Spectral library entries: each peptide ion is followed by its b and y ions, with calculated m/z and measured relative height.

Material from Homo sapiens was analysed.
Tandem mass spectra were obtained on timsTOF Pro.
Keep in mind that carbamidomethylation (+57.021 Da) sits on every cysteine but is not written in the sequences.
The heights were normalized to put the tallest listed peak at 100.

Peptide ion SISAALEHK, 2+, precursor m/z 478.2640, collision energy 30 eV
284.172	25	y2
413.214	34	y3
526.298	78	y4
597.336	80	y5
668.373	18	y6
672.356	37	b7
755.405	100	y7

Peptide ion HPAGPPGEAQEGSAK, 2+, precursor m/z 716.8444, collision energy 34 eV
235.119	77	b2
460.230	79	b5
491.246	41	y5
942.443	79	b10
973.458	100	y10
1070.511	57	y11
1071.485	65	b11
1127.533	98	y12
1198.570	55	y13
1215.539	68	b13
1286.576	70	b14
1295.623	23	y14

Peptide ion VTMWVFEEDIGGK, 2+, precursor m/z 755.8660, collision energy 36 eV
332.164	46	b3
374.240	62	y4
518.243	50	b4
617.312	70	b5
618.309	70	y6
747.352	46	y7
764.380	28	b6
894.420	100	y8
993.489	87	y9
1179.568	68	y10
1310.609	27	y11
1411.656	8	y12

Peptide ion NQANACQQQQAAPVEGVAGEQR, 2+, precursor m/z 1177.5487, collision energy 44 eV
432.220	24	y3
489.242	45	y4
499.226	36	b5
560.279	100	y5
659.257	36	b6
659.347	30	y6
716.369	26	y7
845.411	27	y8
1041.532	11	y10
1112.569	19	y11
1171.491	21	b10
1183.607	33	y12
1313.565	20	b12
1638.729	9	b15
1695.841	5	y16